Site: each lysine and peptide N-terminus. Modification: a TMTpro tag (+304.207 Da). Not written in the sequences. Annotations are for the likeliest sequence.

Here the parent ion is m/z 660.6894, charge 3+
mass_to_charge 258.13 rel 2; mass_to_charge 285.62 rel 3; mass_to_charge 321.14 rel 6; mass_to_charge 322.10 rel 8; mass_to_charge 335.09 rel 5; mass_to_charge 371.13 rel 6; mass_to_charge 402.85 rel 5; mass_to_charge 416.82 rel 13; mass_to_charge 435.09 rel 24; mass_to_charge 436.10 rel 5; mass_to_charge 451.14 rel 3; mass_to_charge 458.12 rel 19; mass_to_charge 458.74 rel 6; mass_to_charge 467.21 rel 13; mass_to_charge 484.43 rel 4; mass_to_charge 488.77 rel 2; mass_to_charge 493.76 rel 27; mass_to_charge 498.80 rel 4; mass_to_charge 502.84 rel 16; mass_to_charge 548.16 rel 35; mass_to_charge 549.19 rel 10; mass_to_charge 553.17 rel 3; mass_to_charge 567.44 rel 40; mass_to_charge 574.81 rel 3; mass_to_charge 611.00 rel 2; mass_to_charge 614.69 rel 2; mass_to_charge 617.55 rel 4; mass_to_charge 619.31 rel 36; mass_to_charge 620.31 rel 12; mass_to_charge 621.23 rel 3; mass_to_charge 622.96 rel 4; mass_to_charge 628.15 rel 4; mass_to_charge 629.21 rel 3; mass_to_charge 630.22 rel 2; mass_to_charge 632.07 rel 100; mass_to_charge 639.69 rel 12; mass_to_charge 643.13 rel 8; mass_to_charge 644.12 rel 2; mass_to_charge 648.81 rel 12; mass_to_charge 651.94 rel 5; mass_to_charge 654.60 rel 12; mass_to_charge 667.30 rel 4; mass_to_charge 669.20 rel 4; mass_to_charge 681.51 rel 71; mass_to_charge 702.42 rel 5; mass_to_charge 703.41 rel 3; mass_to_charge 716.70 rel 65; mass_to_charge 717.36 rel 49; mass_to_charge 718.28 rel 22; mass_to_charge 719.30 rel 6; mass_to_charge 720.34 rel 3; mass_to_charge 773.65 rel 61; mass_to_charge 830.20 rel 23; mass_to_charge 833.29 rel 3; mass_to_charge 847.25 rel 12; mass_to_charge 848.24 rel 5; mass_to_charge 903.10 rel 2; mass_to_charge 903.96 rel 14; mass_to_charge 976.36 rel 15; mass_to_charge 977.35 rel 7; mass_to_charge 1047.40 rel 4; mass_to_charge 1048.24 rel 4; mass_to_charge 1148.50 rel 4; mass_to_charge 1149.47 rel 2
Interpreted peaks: 322.10 (y2); 435.09 (y3); 548.16 (y4); 619.31 (y5); 718.28 (y6); 847.25 (y7); 976.36 (y8); 488.77 (y8++); 1047.40 (y9); 1148.50 (y10); 574.81 (y10++); 285.62 (b3++); 669.20 (b4); 335.09 (b4++); 416.82 (b5++); 467.21 (b6++); 502.84 (b7++); 567.44 (b8++); 632.07 (b9++); 681.51 (b10++); 716.70 (b11++); 773.65 (b12++); 830.20 (b13++); 903.96 (b14++); 493.76 (b7-H2O++); 654.60 (prec-H2O+++); 436.10 (y3 isotope); 549.19 (y4 isotope); 620.31 (y5 isotope); 719.30 (y6 isotope); 848.24 (y7 isotope); 977.35 (y8 isotope); 1149.47 (y10 isotope)
Peptide matches:
1. HAGVYTAEEVALIM(+15.99)R (prob. 0.99)
Modified residues: oxidation on M14 | Precursor mass error: -0.4 ppm | Backbone bonds with an ion: 12 of 14 | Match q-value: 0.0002 | Species: Homo sapiens | Measured neutral mass: 1979.046 Da | Residues the ladder does not order: H1-G3

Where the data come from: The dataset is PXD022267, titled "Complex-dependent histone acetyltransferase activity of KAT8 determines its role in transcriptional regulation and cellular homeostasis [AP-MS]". The sample was obtained from Homo sapiens. Proteins were digested with trypsin. These are CID spectra acquired on Orbitrap Fusion Lumos. Low-resolution MS/MS; allow 0.5 m/z on fragment masses.